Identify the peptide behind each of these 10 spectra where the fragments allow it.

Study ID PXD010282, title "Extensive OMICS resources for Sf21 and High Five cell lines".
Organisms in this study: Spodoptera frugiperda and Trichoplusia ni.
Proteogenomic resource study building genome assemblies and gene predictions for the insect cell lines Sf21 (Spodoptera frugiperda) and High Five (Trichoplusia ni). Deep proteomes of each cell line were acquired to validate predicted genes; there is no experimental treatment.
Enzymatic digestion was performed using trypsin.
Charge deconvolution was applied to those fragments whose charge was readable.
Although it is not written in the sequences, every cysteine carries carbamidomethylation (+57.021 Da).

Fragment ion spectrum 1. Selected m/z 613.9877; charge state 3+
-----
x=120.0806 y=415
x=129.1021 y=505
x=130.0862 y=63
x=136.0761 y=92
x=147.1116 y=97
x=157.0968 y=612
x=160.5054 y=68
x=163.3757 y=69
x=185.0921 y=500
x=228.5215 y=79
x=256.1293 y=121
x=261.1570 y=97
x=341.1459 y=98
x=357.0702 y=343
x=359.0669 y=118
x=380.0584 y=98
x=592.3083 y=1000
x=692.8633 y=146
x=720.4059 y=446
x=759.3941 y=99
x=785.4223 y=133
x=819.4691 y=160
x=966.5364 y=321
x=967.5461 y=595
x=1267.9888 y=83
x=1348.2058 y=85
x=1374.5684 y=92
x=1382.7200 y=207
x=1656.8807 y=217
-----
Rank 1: SPSSVSDTIFVKPSFNK
Confidence: 99%
Other candidates: n/a
Calculated monoisotopic mass: 1838.9414 Da | Precursor error: -0.1 ppm | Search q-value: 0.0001
What each peak is: 592.3083 = y5, 157.0968 = a2, 129.1021 = y1-H2O, 185.0921 = b2, 720.4059 = y6, 120.0806 = immonium F, 966.5364 = y8, 1382.7200 = y12, 819.4691 = y7, 341.1459 = b4-H2O, 261.1570 = y2, 147.1116 = y1, 130.0862 = y1-NH3

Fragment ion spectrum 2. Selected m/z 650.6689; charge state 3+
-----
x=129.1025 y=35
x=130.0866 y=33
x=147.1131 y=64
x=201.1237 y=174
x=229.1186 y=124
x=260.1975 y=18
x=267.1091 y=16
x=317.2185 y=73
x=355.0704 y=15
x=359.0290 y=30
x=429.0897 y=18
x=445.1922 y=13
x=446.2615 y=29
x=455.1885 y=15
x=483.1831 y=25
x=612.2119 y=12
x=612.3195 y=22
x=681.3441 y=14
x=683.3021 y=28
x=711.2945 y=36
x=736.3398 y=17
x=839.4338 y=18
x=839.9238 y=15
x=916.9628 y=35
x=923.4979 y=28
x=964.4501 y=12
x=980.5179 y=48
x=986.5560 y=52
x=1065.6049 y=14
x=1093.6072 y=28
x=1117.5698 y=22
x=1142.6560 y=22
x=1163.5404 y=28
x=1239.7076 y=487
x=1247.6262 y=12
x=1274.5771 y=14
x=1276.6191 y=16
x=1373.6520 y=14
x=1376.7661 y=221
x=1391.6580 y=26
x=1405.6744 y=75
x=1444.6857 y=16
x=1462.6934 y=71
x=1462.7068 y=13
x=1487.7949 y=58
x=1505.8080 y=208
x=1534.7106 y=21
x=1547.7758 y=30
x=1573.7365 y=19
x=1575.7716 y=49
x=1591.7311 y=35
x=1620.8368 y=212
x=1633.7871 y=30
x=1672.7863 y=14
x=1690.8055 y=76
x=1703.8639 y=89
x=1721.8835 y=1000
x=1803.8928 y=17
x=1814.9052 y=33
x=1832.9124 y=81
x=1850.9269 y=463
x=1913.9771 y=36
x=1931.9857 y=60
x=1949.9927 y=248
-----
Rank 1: VETDEHPRPQTTIEGLK
Confidence: 99%
Other candidates: n/a
Calculated monoisotopic mass: 1948.9854 Da | Precursor error: -0.3 ppm | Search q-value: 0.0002 | Species: Trichoplusia ni
What each peak is: 1721.8835 = y15, 1239.7076 = y11, 1850.9269 = y16, 1949.9927 = parent, 1376.7661 = y12, 1620.8368 = y14, 1505.8080 = y13, 201.1237 = a2, 229.1186 = b2, 1703.8639 = y15-H2O, 1832.9124 = y16-H2O, 1690.8055 = b15, 317.2185 = y3, 147.1131 = y1, 1487.7949 = y13-H2O, 986.5560 = y9, 711.2945 = b6, 916.9628 = y16-H2O++, 129.1025 = y1-H2O, 130.0866 = y1-NH3, 1633.7871 = b14, 446.2615 = y4, 683.3021 = a6, 1391.6580 = b12, 483.1831 = int. TDEH, 1142.6560 = y10, 260.1975 = y2, 1803.8928 = b16, 267.1091 = int. EH, 1672.7863 = b15-H2O, 1373.6520 = b12-H2O, 445.1922 = b4, 964.4501 = b8

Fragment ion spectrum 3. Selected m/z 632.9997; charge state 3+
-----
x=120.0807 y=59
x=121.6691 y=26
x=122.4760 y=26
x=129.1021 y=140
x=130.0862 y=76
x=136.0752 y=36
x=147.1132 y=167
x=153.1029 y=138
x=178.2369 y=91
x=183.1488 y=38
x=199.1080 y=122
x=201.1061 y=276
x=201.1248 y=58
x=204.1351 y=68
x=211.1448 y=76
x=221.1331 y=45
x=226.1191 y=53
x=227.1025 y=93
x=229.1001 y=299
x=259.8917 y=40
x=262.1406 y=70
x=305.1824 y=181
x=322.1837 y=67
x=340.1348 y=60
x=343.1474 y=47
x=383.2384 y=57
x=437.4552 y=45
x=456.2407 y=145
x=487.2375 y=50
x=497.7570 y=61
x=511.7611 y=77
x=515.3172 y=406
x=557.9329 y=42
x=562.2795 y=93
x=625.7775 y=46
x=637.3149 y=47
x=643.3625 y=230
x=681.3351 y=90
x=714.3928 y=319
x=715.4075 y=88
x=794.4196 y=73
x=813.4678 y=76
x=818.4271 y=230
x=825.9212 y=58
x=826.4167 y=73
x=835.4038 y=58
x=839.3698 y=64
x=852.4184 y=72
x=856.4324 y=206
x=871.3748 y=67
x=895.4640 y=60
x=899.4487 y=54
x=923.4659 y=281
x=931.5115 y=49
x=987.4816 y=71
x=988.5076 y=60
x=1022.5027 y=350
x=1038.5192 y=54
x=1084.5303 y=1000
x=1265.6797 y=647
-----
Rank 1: KVAMVNAVPMNMLDHVK
Confidence: 99%
Other candidates: n/a
Calculated monoisotopic mass: 1895.9784 Da | Precursor error: -0.6 ppm | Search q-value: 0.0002
What each peak is: 1084.5303 = y9, 714.3928 = b7, 643.3625 = b6, 856.4324 = y7, 147.1132 = y1, 129.1021 = y1-H2O, 130.0862 = y1-NH3, 813.4678 = b8, 211.1448 = b2-NH3, 826.4167 = b15++, 987.4816 = y8, 322.1837 = b6++, 835.4038 = y15++, 383.2384 = y3

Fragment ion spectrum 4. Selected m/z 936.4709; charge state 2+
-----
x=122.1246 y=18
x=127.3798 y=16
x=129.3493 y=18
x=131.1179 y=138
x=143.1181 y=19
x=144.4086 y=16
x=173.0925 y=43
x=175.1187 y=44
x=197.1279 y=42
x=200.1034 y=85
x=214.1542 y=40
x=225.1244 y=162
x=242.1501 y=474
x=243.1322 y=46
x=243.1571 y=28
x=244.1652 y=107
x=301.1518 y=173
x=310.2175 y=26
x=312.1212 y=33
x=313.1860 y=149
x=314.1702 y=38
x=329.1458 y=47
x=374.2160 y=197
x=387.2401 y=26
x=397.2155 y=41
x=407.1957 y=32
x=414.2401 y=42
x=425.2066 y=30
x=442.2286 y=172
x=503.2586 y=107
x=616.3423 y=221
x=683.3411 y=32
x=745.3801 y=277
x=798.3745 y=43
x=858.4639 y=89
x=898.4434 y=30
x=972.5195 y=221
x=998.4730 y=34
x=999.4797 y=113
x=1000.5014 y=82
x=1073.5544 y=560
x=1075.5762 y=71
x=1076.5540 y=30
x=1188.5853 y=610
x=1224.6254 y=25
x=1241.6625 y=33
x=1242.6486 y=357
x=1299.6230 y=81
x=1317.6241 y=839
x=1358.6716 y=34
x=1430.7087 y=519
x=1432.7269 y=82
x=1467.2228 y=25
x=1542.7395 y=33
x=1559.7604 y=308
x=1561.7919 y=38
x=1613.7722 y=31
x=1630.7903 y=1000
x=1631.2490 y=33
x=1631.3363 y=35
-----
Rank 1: IQAELEDTNIELEAQR
Confidence: 99%
Other candidates: n/a
Calculated monoisotopic mass: 1870.9272 Da | Precursor error: +0.0 ppm | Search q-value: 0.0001 | Species: Trichoplusia ni
What each peak is: 1630.7903 = y14, 1317.6241 = y11, 1188.5853 = y10, 1073.5544 = y9, 1430.7087 = y12, 242.1501 = b2, 1559.7604 = y13, 745.3801 = y6, 616.3423 = y5, 972.5195 = y8, 374.2160 = y3, 442.2286 = b4, 225.1244 = b2-NH3, 313.1860 = b3, 503.2586 = y4, 858.4639 = y7, 200.1034 = int. QA, 1299.6230 = y11-H2O, 329.1458 = int. QAE, 243.1322 = int. EL, 175.1187 = y1, 214.1542 = a2, 314.1702 = int. AEL, 1542.7395 = y13-NH3, 1613.7722 = y14-NH3, 425.2066 = b4-NH3

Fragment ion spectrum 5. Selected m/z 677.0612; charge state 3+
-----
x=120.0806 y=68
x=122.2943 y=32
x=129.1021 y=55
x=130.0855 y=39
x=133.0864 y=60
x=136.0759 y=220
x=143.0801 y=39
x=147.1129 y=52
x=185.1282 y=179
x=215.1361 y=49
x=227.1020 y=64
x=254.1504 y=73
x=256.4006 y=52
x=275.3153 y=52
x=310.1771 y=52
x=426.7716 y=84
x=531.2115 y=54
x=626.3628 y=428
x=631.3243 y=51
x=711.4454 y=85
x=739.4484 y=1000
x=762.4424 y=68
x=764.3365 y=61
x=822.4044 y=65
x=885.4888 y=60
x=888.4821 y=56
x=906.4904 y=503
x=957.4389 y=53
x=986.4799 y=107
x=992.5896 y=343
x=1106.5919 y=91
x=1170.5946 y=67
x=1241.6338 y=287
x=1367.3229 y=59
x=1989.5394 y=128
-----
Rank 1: RVADALIIASLGSPELLYK
Confidence: 90%
Other candidates: n/a
Calculated monoisotopic mass: 2028.1619 Da | Precursor error: -0.1 ppm | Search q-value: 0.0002 | Species: Trichoplusia ni
What each peak is: 739.4484 = b7, 906.4904 = y8, 626.3628 = b6, 992.5896 = b10-H2O, 136.0759 = immonium Y, 185.1282 = int. AL, 426.7716 = b8++, 120.0806 = b2-NH3++, 762.4424 = y6, 227.1020 = int. PE, 888.4821 = y8-H2O, 129.1021 = y1-H2O, 147.1129 = y1, 310.1771 = y2, 130.0855 = y1-NH3

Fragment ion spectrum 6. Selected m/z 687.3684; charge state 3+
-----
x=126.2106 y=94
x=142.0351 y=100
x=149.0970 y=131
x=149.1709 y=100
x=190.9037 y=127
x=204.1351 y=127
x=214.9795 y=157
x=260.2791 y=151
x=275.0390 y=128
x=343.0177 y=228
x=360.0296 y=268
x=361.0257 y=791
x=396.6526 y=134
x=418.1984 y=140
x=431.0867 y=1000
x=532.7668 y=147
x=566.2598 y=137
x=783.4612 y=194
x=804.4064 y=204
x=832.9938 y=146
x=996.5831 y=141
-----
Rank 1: KDALLIEVNPYAEDAITGK
Confidence: 30%
Other candidates: KDALLIEVNPYAEDALTGK (30%)
These differ only by I and L, which have the same mass.
What each peak is for the first candidate: 804.4064 = y8, 783.4612 = b7, 532.7668 = y10++, 996.5831 = b9, 204.1351 = y2

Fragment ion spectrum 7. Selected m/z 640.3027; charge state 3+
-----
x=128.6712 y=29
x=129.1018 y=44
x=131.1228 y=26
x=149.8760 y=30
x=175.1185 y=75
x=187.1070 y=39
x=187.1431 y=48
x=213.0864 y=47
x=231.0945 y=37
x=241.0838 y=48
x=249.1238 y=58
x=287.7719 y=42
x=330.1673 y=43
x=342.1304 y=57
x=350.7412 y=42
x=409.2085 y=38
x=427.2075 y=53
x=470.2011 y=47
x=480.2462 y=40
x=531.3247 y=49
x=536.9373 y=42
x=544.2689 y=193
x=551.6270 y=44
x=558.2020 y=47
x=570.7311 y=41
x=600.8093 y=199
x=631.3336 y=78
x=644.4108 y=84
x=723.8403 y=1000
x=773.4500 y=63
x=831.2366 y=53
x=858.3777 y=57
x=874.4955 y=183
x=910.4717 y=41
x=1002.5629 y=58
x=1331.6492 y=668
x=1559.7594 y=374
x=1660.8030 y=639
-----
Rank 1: EETLDMLEQGQAENRR
Confidence: 90%
Other candidates: n/a
Calculated monoisotopic mass: 1917.8851 Da | Precursor error: +0.6 ppm | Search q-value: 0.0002 | Species: Trichoplusia ni
What each peak is: 723.8403 = y12++, 1331.6492 = y11, 1660.8030 = y14, 1559.7594 = y13, 600.8093 = y10++, 544.2689 = y9++, 175.1185 = y1, 342.1304 = b3-H2O, 241.0838 = b2-H2O, 330.1673 = int. TLD, 231.0945 = a2

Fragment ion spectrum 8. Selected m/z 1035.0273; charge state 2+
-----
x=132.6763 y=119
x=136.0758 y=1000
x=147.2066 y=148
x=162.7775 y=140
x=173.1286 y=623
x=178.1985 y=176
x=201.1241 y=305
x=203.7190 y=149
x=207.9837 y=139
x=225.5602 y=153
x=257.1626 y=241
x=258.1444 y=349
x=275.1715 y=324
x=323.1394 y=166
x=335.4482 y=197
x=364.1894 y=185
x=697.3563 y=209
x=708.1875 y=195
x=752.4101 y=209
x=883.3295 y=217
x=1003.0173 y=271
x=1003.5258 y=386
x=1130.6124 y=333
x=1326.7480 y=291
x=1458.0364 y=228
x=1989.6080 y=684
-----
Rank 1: SLYSDLM[+15.9949]IQDKEELIQK
Confidence: 90%
Other candidates: n/a
Calculated monoisotopic mass: 2068.0398 Da | Precursor error: +0.1 ppm | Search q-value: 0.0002 | Species: Trichoplusia ni
What each peak is: 136.0758 = immonium Y, 173.1286 = a2, 258.1444 = y2-NH3, 1130.6124 = y9, 275.1715 = y2, 201.1241 = b2, 257.1626 = y2-H2O, 752.4101 = y12++, 364.1894 = b3

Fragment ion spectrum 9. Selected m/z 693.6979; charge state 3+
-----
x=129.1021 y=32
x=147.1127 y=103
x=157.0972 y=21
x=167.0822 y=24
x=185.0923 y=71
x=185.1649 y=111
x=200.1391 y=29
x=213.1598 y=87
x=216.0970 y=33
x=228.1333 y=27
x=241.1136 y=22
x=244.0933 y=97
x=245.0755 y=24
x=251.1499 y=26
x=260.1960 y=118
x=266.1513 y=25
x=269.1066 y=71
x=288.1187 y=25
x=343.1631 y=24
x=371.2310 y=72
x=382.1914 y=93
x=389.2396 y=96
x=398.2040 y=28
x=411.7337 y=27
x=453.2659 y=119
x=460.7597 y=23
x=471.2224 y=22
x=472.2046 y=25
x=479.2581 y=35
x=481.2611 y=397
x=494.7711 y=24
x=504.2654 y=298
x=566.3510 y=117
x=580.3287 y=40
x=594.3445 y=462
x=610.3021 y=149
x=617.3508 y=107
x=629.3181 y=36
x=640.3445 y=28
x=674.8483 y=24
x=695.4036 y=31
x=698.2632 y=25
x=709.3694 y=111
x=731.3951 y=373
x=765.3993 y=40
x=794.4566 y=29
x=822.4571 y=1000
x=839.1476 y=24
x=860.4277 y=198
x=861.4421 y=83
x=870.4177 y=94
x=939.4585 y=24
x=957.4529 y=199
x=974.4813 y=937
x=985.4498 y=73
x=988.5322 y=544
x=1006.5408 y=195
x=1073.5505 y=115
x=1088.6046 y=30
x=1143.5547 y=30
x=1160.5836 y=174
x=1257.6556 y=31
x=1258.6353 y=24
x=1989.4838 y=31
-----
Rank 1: IVMHLVEPSVNENIDELK
Confidence: 99%
Other candidates: n/a
Calculated monoisotopic mass: 2078.0718 Da | Precursor error: +0.0 ppm | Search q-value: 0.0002 | Species: Trichoplusia ni
What each peak is: 822.4571 = b7, 974.4813 = y8, 988.5322 = b9-H2O, 594.3445 = b5, 481.2611 = b4, 731.3951 = y6, 504.2654 = y4, 957.4529 = y8-NH3, 860.4277 = y7, 1006.5408 = b9, 1160.5836 = y10, 453.2659 = a4, 260.1960 = y2, 566.3510 = a5, 1073.5505 = y9, 185.1649 = a2, 617.3508 = y5, 147.1127 = y1, 244.0933 = int. NE, 389.2396 = y3, 382.1914 = int. MHL, 213.1598 = b2, 371.2310 = y3-H2O, 269.1066 = int. MH, 185.0923 = int. PS, 629.3181 = y11++, 216.0970 = int. NE-CO, 129.1021 = y1-H2O, 1143.5547 = y10-NH3, 794.4566 = a7, 200.1391 = int. NI-CO, 398.2040 = int. PSVN, 228.1333 = int. NI, 411.7337 = b7++, 251.1499 = int. HL, 472.2046 = int. ENID, 245.0755 = int. DE, 494.7711 = b9-H2O++, 674.8483 = b12++, 167.0822 = int. PS-H2O, 343.1631 = int. VNE, 471.2224 = int. NENI, 241.1136 = int. MH-CO, 157.0972 = int. PS-CO

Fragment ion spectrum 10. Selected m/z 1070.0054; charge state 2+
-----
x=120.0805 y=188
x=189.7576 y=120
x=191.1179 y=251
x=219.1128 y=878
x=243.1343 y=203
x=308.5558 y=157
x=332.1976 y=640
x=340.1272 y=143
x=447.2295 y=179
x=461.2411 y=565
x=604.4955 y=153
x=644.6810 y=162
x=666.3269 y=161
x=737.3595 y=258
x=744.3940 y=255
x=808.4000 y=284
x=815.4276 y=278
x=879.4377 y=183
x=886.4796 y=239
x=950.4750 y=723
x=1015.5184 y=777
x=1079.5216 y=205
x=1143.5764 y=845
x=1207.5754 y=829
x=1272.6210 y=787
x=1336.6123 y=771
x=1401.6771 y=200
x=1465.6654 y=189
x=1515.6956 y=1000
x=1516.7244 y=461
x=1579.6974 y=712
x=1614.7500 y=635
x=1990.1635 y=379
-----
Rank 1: AFIEVNEEGAEAAAATAM[+15.9949]ATR
Confidence: 99%
Other candidates: n/a
Calculated monoisotopic mass: 2137.9950 Da | Precursor error: +0.6 ppm | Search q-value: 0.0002 | Species: Trichoplusia ni
What each peak is: 219.1128 = b2, 1143.5764 = y13-CH4SO, 1207.5754 = y13, 1272.6210 = y14-CH4SO, 1015.5184 = y11-CH4SO, 1336.6123 = y14, 950.4750 = y10, 1579.6974 = y16, 332.1976 = b3, 461.2411 = b4, 808.4000 = y8, 737.3595 = y7, 191.1179 = a2, 886.4796 = y10-CH4SO, 1079.5216 = y11, 243.1343 = int. IE, 1465.6654 = y15, 120.0805 = immonium F, 879.4377 = y9, 666.3269 = y6